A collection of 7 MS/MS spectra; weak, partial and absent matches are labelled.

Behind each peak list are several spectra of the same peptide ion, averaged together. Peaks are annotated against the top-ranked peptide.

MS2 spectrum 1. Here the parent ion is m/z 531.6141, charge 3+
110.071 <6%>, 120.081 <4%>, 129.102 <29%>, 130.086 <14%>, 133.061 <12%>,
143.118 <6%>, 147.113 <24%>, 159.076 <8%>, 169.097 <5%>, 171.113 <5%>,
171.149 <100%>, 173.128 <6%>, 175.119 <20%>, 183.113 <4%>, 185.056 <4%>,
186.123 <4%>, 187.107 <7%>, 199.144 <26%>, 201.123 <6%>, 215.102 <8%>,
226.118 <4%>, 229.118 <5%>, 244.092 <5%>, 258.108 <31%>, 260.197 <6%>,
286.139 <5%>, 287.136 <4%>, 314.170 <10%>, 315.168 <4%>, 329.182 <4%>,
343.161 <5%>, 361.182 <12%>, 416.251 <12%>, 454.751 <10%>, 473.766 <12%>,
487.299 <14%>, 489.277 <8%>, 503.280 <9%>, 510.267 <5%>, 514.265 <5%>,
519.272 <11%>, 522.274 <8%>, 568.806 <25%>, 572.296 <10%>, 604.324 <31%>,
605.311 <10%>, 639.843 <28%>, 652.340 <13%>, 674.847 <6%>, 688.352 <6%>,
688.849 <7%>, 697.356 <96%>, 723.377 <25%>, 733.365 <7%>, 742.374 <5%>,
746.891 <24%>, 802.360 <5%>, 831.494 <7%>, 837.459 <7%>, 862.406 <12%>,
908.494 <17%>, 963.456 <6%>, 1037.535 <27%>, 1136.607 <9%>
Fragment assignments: y1 +R 175.119, y3 +GE 361.182, y4 +K 489.277, y5 +Y 652.340, y6 +A 723.377, b2 +VV 199.144, b3 +D 314.170, y2-NH3 287.136, y12-H2O++ 688.849, a2 171.149, int DAA 258.108, int VDA 286.139, int KGE 315.168
Call: VVDAAVEK(cm)AYKGER
ID confidence: very strong, 99%
Runners-up: n/a
Theoretical neutral mass: 1591.8206 Da | Matched intensity: 31% | Source protein: Isocitrate dehydrogenase [NADP] (icd, P08200)

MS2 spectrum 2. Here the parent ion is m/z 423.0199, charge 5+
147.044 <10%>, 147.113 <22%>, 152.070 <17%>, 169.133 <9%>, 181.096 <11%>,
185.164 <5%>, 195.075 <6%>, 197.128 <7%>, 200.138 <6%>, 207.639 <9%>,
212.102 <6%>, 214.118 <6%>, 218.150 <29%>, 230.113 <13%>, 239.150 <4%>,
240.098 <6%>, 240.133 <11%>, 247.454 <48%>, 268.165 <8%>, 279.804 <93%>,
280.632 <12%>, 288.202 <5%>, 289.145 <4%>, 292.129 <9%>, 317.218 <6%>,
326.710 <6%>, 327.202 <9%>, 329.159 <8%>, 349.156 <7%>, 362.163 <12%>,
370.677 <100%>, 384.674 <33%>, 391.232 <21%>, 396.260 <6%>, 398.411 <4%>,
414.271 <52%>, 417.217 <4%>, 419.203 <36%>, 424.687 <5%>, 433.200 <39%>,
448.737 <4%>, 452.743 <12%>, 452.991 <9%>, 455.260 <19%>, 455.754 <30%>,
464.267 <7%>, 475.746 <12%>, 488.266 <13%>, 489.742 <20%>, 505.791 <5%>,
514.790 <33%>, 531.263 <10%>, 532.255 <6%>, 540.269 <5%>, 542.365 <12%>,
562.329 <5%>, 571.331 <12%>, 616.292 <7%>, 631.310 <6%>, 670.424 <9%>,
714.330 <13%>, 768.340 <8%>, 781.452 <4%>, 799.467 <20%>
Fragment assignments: y1 +K 147.113, y2 +A 218.150, y3 +V 317.218, y4 +P 414.271, y4++ 207.639, y5 +K 542.365, y6 +Q 670.424, y7 +E 799.467, y8++ +Q 464.267, y9++ +T 514.790, y10++ +L 571.331, b2 +YQ 292.129, y2-H2O 200.138, y4-H2O 396.260, y6-NH3++ 327.202, y7-H2O 781.452, y7-H2O++ 391.232, y8-H2O++ 455.260, y8-NH3++ 455.754, y10-H2O++ 562.329, int PVA 268.165
Call: YQQHGM(cam)APLTQEQKPVAK
ID confidence: weak, 55%
Runners-up: (cam)-YQQHGMAPLTQEQKPVAK, very weak, 25%; YQQH(cam)GMAPLTQEQKPVAK, very weak, 15%
Too few site-determining ions to place the modification firmly.
Source protein: Cell division protein FtsZ (ftsZ, P0A9A6)

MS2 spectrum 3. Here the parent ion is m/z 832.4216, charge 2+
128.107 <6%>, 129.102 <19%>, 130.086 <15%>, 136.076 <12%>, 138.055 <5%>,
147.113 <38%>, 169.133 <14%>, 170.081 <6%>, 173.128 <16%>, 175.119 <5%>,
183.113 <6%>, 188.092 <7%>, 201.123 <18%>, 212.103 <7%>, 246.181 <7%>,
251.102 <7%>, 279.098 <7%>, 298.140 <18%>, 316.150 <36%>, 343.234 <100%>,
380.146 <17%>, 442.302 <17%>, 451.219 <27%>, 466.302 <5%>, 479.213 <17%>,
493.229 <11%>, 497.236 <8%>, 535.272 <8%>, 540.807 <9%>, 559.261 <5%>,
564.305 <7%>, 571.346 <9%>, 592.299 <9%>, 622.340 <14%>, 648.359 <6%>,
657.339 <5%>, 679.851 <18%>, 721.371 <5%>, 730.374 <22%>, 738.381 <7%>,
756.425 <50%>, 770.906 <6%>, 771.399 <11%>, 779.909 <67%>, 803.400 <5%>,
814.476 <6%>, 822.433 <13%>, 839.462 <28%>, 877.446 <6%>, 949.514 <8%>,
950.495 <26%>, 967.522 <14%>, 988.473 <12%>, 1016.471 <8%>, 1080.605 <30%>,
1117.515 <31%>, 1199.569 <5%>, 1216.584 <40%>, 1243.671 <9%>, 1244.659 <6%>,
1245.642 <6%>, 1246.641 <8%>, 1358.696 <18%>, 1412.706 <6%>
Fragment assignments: y1 +K 147.113, y2 +V 246.181, y3 +P 343.234, y4 +V 442.302, y5 +E 571.346, y7 +GQ 756.425, b2 +VT 201.123, b3 +D 316.150, b4 +Y 479.213, b5 +L 592.299, y1-H2O 129.102, y1-NH3 130.086, b2-H2O 183.113, b3-H2O 298.140, a2 173.128, a4 451.219, a5 564.305, int TDY 380.146, int TDYL 493.229, Imm-Y 136.076
Call: VTDYLQM(cam)GQEVPVK
ID confidence: very strong, 99%
Runners-up: n/a
Theoretical neutral mass: 1662.8287 Da | Matched intensity: 45% | Source protein: Polyribonucleotide nucleotidyltransferase (pnp, P05055)

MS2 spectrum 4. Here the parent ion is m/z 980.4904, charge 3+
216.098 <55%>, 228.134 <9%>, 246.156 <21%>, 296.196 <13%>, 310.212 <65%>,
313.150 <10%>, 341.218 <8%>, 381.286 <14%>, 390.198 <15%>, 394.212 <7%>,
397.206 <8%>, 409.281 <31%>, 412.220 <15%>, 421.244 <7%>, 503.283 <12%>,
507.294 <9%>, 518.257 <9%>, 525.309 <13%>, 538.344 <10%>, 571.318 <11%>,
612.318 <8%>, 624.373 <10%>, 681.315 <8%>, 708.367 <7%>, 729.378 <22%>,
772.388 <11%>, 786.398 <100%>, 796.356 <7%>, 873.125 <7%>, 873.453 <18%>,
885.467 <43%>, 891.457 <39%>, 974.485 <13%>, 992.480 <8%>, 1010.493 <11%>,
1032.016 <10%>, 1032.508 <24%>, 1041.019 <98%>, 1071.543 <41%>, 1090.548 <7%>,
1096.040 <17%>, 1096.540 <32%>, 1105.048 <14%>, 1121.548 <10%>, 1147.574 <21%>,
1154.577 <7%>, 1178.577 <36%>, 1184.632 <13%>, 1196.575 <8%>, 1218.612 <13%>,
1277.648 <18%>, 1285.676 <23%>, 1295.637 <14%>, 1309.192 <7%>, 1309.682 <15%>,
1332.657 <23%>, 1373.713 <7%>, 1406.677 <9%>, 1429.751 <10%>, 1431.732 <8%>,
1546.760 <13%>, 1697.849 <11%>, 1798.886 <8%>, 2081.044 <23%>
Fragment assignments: y3 +QDK 390.198, y4 +I 503.283, y6 +PE 729.378, y7 +G 786.398, y8 +V 885.467, y9 +W 1071.543, y10 +L 1184.632, y11 +T 1285.676, y12++ +S(carb) 708.367, b2 +SQ 216.098, b3 +P 313.150, b4 +V 412.220, b6 +LV 624.373, b4-H2O 394.212, b5-H2O 507.294, prec-H2O+++ 974.485, int PVL 310.212, int LVQ 341.218, int GPEI 397.206, int PVLV 409.281
Call: SQPVLVQPGQTGAM(ox)NS(carb)TLWVGPEIQDK
ID confidence: very strong, 99%
Runners-up: n/a
Theoretical neutral mass: 2938.4495 Da | Matched intensity: 43% | Source protein: Membrane protein insertase YidC (yidC, P25714)

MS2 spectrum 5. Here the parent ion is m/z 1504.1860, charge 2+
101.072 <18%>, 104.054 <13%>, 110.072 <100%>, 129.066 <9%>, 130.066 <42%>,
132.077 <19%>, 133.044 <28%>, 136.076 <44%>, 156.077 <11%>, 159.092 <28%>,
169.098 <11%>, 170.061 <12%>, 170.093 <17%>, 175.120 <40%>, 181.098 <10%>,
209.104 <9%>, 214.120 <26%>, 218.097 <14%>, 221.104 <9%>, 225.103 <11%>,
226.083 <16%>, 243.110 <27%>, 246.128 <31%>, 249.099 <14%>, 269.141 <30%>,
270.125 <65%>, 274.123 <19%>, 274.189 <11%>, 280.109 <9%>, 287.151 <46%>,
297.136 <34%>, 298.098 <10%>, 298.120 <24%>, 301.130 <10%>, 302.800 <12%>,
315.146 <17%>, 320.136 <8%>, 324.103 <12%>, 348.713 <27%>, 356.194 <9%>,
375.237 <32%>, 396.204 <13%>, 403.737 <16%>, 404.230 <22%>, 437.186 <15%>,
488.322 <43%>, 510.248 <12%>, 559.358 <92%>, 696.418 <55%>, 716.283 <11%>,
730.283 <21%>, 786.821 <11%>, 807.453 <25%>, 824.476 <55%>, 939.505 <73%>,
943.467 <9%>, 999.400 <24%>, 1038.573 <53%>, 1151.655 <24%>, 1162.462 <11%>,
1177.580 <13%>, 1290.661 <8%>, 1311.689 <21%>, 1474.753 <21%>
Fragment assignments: y1 +R 175.120, y2 +V 274.189, y3 +T 375.237, y4 +I 488.322, y5 +A 559.358, y6 +H 696.418, y7 +Q 824.476, y8 +D 939.505, y9 +V 1038.573, y10 +I 1151.655, b2 +QW 315.146, y7-NH3 807.453, b2-H2O 297.136, b2-NH3 298.120, b3-H2O 396.204, b4-H2O 510.248, b8-H2O 999.400, b9-H2O 1162.462, b12-H2O++ 786.821, a1 101.072, a2 287.151, int HA 209.104, int VN 214.120, int C(cam)I-CO 246.128, int C(cam)I 274.123, int HC(cam) 298.098, int YH 301.130, int C(cam)IY 437.186, Imm-M 104.054, Imm-H 110.072, Imm-C(cam) 133.044, Imm-Y 136.076, Imm-W 159.092
Call: QWVNMQDDYHC(cam)IYCIVDQHAITVR
ID confidence: strong, 90%
Runners-up: n/a
Theoretical neutral mass: 3006.3575 Da | Matched intensity: 66% | Source protein: Tryptophan--tRNA ligase (trpS, P00954)

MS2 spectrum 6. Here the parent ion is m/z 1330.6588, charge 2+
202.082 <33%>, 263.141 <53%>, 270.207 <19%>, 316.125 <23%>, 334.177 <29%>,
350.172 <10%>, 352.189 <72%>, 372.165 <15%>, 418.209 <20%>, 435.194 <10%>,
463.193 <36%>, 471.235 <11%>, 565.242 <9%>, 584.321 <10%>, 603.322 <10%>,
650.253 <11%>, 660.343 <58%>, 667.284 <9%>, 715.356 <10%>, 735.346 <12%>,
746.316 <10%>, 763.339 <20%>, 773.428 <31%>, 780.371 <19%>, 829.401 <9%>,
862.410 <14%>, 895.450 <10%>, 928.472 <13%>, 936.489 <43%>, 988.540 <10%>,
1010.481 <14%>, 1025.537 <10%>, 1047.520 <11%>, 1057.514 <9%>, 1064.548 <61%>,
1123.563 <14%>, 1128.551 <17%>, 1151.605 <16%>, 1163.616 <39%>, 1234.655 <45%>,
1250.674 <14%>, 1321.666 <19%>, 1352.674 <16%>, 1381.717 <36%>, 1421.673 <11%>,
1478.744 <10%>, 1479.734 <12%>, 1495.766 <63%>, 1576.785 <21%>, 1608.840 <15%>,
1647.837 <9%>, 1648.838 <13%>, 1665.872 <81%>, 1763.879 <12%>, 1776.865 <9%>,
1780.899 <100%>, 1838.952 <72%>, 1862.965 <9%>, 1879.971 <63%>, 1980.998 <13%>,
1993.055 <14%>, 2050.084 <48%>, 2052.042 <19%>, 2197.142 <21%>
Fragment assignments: y3 +NER 418.209, b2 +NS 202.082, b3 +N 316.125, b4 +F 463.193, b6 +FG 667.284, b7 +L 780.371, y8-H2O 1047.520, y14-H2O 1648.838, y15-H2O 1763.879, b6-NH3 650.253, b7-NH3 763.339, b8-NH3 862.410, a4 435.194
Call: NSNFFGLVDGLNFAVQYLGK(cm)NER
ID confidence: strong, 90%
Runners-up: n/a
Theoretical neutral mass: 2659.3031 Da | Matched intensity: 15% | Source protein: Outer membrane porin F (ompF, P02931)

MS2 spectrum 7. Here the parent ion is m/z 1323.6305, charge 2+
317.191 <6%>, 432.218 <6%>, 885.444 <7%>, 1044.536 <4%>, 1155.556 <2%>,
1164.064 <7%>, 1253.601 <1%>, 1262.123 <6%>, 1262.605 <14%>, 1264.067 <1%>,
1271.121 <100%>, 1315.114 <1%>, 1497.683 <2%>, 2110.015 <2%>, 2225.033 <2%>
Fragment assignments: y3 +AAR 317.191, y4 +D 432.218, y10 1044.536, prec-NH3++ 1315.114
Call: VDQLSNDVNAM(cam)RSDVQAAKDDAAR
ID confidence: very weak, 30%
Runners-up: (cam)-VDQLSNDVNAMRSDVQAAKDDAAR, very weak, 10%; VDQLSND(cam)VNAMRSDVQAAKDDAAR, very weak, 5%; VDQLSNDVNAMRSD(cam)VQAAKDDAAR, very weak, 5%
Too few site-determining ions to place the modification firmly.

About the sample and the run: Species of origin: Escherichia coli. The fragments were produced by HCD.